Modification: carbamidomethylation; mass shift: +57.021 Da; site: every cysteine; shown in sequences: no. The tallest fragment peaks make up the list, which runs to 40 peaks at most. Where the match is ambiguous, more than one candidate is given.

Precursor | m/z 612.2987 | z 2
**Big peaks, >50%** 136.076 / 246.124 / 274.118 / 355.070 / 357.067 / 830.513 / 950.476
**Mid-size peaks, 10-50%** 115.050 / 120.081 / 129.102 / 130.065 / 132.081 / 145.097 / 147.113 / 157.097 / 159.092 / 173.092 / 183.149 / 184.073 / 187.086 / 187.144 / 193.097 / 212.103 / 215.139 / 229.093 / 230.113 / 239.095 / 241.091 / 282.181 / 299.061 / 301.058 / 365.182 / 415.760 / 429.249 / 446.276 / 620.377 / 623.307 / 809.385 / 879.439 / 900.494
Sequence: SWAGSASMWLK
Certainty: 90%
Runners-up: -
Chemical formula: C56H82N14O15S
Calculated mass: 1222.5805 Da
Precursor mass error: +1.9 ppm
Cleavages seen: 4 of 10
Protein: Phospholipid:diacylglycerol acyltransferase (A0A0F7SFQ3)
Location: 400-410
Protein's organism: Phaffia rhodozyma
Stretches of unproven order: S1-W2, G4-M8, W9-L10
Interpreted peaks: y1-H2O = 129.102, y1 = 147.113, imm. W = 159.092, a2 = 246.124, b2 = 274.118, y3-NH3 = 429.249, y3 = 446.276, y8 = 879.439, y9 = 950.476

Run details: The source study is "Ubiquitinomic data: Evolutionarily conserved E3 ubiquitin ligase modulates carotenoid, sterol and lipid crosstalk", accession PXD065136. This one is from Phaffia rhodozyma. The sample: strain: CBS 6938; genotype: wild type; material: cells; time: 12 h culture; extract: K-ε-GG ubiquitin remnant peptide enrichment. Proteins were subjected to digestion with trypsin. Peptides were fragmented with HCD and the spectra were recorded on Q Exactive HF-X.